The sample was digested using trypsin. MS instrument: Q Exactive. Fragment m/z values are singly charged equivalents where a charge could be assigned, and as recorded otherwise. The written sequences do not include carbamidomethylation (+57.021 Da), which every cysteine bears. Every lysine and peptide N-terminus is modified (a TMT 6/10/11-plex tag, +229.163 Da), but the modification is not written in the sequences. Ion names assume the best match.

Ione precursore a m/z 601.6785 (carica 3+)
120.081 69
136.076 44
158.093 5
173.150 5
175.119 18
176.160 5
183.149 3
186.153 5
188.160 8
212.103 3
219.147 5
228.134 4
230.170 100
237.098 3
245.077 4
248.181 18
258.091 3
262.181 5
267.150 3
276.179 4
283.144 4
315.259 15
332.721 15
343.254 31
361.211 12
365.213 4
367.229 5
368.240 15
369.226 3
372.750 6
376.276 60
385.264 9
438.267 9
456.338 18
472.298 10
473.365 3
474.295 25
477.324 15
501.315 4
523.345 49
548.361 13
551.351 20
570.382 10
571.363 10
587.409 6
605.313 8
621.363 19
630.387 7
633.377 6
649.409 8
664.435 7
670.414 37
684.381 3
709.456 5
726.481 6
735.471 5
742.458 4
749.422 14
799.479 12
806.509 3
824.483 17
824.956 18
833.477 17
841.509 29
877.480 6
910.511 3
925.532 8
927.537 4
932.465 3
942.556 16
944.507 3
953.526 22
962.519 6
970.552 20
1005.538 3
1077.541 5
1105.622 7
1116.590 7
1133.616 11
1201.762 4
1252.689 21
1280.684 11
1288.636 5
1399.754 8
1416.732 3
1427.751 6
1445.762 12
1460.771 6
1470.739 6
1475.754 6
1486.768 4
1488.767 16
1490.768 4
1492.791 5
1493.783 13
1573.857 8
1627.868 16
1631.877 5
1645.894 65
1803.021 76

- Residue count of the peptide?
  It contains 10 residues.

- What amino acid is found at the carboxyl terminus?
  Lysine (K).

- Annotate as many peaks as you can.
  376.276 → y1
523.345 → y2
670.414 → y3
833.477 → y4
962.519 → y5
1077.541 → y6
1460.771 → y9
343.254 → b1
456.338 → b2
570.382 → b3
726.481 → b4
841.509 → b5
970.552 → b6
1133.616 → b7
1280.684 → b8
1427.751 → b9
944.507 → y5-H2O
709.456 → b4-NH3
824.483 → b5-NH3
953.526 → b6-NH3
1116.590 → b7-NH3
315.259 → a1
942.556 → a6
1105.622 → a7
1252.689 → a8
1399.754 → a9
1803.021 → precursor
120.081 → immonium F
136.076 → immonium Y
230.170 → intact tag

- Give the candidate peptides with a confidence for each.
    LLNRDEYFFK (confident)

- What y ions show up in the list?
  y1, y2, y3, y4, y5, y6 and y9.

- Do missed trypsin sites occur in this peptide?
  Uncut after R4; total 1.

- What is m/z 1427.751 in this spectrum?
  The peak at m/z 1427.751 comes from b9, that is, the first 9 residues (LLNRDEYFF), charge 1+.

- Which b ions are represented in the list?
  b1, b2, b3, b4, b5, b6, b7, b8 and b9.